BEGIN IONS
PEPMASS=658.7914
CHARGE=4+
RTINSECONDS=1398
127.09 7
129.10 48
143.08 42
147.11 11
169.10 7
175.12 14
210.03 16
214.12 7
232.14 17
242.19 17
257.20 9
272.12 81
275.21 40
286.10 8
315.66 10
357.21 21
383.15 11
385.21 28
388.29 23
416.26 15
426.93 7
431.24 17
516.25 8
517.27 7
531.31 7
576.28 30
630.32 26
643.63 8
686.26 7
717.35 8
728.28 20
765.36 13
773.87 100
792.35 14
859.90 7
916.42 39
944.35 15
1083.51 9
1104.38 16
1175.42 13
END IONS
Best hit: NGPM(+15.99)GSSGPP(+15.99)GDP(+15.99)GHRGPP(+15.99)GEP(+15.99)GVEGR, probability 35%; else another sequence or form, probability 65%
Explained peaks: 175.12 [y1] | 232.14 [y2] | 517.27 [y5] | 630.32 [y6] | 315.66 [y6++] | 1083.51 [y11] | 717.35 [y14++] | 773.87 [y15++] | 516.25 [y15+++] | 859.90 [y17++] | 916.42 [y18++] | 643.63 [y19+++] | 765.36 [y15-NH3++] | 686.26 [b8-H2O] | 286.10 [internal P(+15.99)GD] | 383.15 [internal PP(+15.99)GD]

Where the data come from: The protease used was trypsin. Mass spectrometer used: Q Exactive.